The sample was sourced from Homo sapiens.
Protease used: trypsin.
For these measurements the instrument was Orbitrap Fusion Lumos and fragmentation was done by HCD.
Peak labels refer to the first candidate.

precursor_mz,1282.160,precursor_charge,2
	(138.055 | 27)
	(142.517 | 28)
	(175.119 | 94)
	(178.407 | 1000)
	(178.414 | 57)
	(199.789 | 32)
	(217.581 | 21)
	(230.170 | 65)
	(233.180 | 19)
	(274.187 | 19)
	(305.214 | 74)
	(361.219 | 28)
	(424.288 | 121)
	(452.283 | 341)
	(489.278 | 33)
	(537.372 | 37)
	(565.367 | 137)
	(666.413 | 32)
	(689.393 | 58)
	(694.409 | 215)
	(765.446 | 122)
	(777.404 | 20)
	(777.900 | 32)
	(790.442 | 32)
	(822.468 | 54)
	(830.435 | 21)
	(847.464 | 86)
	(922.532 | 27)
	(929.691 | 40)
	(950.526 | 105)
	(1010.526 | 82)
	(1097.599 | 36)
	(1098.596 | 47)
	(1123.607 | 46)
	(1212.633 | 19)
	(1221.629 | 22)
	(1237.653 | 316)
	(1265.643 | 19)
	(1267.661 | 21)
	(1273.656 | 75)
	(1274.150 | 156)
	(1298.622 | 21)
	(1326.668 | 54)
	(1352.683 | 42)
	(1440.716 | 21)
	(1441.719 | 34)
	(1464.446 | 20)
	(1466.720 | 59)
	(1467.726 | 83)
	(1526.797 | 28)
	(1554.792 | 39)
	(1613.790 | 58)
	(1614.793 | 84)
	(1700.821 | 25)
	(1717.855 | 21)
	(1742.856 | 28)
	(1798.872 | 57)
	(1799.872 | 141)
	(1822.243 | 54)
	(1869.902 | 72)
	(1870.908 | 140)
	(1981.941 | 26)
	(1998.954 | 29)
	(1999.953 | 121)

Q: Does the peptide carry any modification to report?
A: Yes: a TMTpro tag on the N-terminus.

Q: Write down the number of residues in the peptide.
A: A total of 20 residues.

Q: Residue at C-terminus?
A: Arginine (R)

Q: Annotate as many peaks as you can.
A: 175.119 [y1 +R]; 274.187 [y2 +V]; 361.219 [y3 +S]; 489.278 [y4 +Q]; 689.393 [y6 +SI]; 790.442 [y7 +T]; 847.464 [y8 +G]; 1010.526 [y9 +Y]; 1123.607 [y10 +L]; 1237.653 [y11 +N]; 1352.683 [y12 +D]; 1466.720 [y13 +N]; 1613.790 [y14 +F]; 1798.872 [y16 +GQ]; 1869.902 [y17 +A]; 1998.954 [y18 +E]; 452.283 [b1 +[TMTpro]-F]; 565.367 [b2 +I]; 694.409 [b3 +E]; 765.446 [b4 +A]; 822.468 [b5 +G]; 950.526 [b6 +Q]; 1097.599 [b7 +F]; 1326.668 [b9 +ND]; 1440.716 [b10 +N]; 830.435 [y8-NH3]; 1981.941 [y18-NH3]; 424.288 [a1]; 537.372 [a2]; 666.413 [a3]; 922.532 [a6]; 1273.656 [p-NH3++]; 305.214 [whole tag]; 1098.596 [b7 iso1]; 1274.150 [p-NH3++ iso1]; 1441.719 [b10 iso1]; 1467.726 [y13 iso1]; 1614.793 [y14 iso1]; 1870.908 [y17 iso1]

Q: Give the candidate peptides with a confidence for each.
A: [TMTpro]-FIEAGQFNDNLYGTSIQSVR
Confidence: 0.99
Could also be: none

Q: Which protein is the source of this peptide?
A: Disks large homolog 3 (DLG3, Q92796), residues 691 to 710.